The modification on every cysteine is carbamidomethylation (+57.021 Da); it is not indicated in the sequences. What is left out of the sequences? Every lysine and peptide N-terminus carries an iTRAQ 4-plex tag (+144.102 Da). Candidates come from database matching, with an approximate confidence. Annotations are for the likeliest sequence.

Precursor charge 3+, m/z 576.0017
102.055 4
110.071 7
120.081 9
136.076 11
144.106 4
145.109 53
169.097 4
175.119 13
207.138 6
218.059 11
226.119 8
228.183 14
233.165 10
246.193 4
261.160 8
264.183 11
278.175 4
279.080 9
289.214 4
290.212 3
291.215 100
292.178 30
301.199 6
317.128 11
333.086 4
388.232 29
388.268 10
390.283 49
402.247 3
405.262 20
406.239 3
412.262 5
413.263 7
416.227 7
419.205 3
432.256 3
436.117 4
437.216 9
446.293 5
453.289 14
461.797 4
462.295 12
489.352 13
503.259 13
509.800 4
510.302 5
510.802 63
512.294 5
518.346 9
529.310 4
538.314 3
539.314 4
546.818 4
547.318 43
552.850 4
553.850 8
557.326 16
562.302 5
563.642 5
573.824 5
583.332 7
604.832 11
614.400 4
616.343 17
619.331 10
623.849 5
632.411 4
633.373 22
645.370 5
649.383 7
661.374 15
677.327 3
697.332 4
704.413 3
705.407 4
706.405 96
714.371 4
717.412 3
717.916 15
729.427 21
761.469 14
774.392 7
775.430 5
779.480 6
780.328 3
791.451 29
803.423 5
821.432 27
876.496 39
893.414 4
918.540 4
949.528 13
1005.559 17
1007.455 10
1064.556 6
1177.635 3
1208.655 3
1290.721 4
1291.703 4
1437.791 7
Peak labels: [(120.08, "F immonium"), (145.11, "tag ion"), (218.06, "GC internal"), (264.18, "a1"), (291.22, "y1"), (292.18, "b1"), (317.13, "GCV internal"), (333.09, "N[+0.9840]GC internal"), (388.23, "DK internal"), (390.28, "y2"), (405.26, "b2"), (453.29, "b5++"), (489.35, "y3"), (503.26, "DKN[+0.9840] internal"), (510.80, "b6++"), (518.35, "b3"), (539.31, "b7++"), (547.32, "y7++"), (604.83, "y8++"), (614.40, "LIDK internal"), (616.34, "IDKN[+0.9840] internal"), (619.33, "b8++"), (633.37, "b4"), (649.38, "y4"), (661.37, "y9++"), (706.41, "y5"), (717.92, "y10++"), (821.43, "y6"), (1208.66, "y8")]
Candidate sequences:
1. FLIDKN[+0.9840]GCVVK - 99%
Theoretical neutral mass: 1724.9860 Da; Intensity explained: 59%; Bonds covered: 10 of 10; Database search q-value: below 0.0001; From protein: Phospholipid hydroperoxide glutathione peroxidase GPX4 (Gpx4, O70325); Taxon: Mus musculus; Measured neutral mass: 1724.983 Da; Order taken from the database: none

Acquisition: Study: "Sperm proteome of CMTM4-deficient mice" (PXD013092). Species sampled: Mus musculus. The sample: material: sperm; itraq mix: Cmtm4 knockout and wild type. Digested with trypsin. Spectra were acquired on Q Exactive.